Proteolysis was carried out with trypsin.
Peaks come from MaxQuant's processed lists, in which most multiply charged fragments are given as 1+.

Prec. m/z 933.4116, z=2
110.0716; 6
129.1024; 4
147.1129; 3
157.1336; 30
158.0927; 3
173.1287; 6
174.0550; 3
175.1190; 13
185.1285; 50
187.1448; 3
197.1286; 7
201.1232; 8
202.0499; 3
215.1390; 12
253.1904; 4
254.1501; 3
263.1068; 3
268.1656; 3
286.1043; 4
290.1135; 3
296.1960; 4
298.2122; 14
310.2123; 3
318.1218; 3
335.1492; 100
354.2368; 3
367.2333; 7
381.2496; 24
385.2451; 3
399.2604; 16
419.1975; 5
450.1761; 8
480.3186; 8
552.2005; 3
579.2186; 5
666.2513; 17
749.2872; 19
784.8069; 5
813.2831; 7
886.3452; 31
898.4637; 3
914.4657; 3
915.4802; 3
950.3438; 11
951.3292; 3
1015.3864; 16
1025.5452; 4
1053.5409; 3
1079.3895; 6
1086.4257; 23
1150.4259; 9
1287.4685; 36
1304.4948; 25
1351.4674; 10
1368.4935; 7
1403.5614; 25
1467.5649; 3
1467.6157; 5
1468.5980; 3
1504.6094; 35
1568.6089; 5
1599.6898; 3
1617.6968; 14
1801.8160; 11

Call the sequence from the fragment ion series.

The neutral mass of the precursor (m/z 933.4116, 2+) is 1864.809 Da.

y ladder, read from the C-terminal end, beginning with water plus a proton (19.018):
y1 175.1190: +156.1012 = R
y2 335.1492: +160.0302 = C(+57.02)
y3 450.1761: +115.0269 = D
y4 579.2186: +129.0425 = E
y5 666.2513: +87.0327 = S
y6 813.2831: +147.0318 = M(+15.99)
y7 950.3438: +137.0607 = H
y8 1079.3895: +129.0457 = E
y9 1150.4259: +71.0364 = A
y? 1368.4935: +218.0676 = possibly A + M(+15.99), or M + S
y? 1467.5649: +99.0714 = V
y? 1568.6089: +101.0440 = T
Last y -> MH+ (whole peptide): 297.21 = a gap, left open

b ions in order from the N-terminus, measured from a proton (1.007):
b2 185.1285: +184.1212 = possibly A + L/I
b3 298.2122: +113.0837 = L/I
b4 399.2604: +101.0482 = T
b? 1053.5409: +654.2805 = a gap, left open

These singly charged ions give only part of the sequence: <gap 184.1212>LTV<gap 218.0676>AEHM[+15.9949]SEDC[+57.0215]R. Read L as L or I.

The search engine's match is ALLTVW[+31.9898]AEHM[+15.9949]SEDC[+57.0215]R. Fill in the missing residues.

- AL: calculated 184.121, observed 184.1212
- W[+31.9898]: calculated 218.069, observed 218.0676
Total: 1864.808 Da calculated, 1864.809 Da from the precursor.

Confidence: probable, 90%
Peaks accounted for: y2+ = 335.1492, b2+ = 185.1285, y12-CH4SO+ = 1504.6094, y7-CH4SO+ = 886.3452, a2+ = 157.1336, y11-CH4SO+ = 1403.5614, y10-CH4SO+ = 1304.4948, b4-H2O+ = 381.2496, y9-CH4SO+ = 1086.4257, y6-CH4SO+ = 749.2872, y5+ = 666.2513, b4+ = 399.2604, y8-CH4SO+ = 1015.3864, b3+ = 298.2122, y13-CH4SO+ = 1617.6968, y1+ = 175.1190, LT internal = 215.1390, y7+ = 950.3438, y10-NH3+ = 1351.4674, y9+ = 1150.4259, b5-H2O+ = 480.3186, y3+ = 450.1761, TV internal = 201.1232, y10+ = 1368.4935, y6+ = 813.2831, LT-H2O internal = 197.1286, TV-CO internal = 173.1287, y8+ = 1079.3895, imm(H) = 110.0716, y12++ = 784.8069, y12+ = 1568.6089, y4+ = 579.2186, a9+ = 1025.5452, b8-H2O+ = 898.4637, LT-CO internal = 187.1448, W[+31.9898]A internal = 290.1135, y11+ = 1467.5649, b9+ = 1053.5409, y1-NH3+ = 158.0927, y2-NH3+ = 318.1218